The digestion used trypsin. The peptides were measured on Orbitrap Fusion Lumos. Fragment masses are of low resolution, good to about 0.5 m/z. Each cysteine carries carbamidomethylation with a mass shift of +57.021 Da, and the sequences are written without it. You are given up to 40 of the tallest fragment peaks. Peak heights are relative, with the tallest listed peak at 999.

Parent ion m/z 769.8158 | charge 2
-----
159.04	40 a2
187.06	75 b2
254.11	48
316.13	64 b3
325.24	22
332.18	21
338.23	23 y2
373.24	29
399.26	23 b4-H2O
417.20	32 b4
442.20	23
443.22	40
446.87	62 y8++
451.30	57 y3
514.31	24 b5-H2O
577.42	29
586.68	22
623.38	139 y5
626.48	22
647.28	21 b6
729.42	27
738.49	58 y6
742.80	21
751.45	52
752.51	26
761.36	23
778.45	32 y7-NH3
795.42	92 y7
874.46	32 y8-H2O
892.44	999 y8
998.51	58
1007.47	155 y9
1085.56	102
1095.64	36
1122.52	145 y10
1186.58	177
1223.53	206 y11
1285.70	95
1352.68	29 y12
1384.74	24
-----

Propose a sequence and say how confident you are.
DAETDDPGDGDLYR
Probability correct: 99%
Not ruled out: -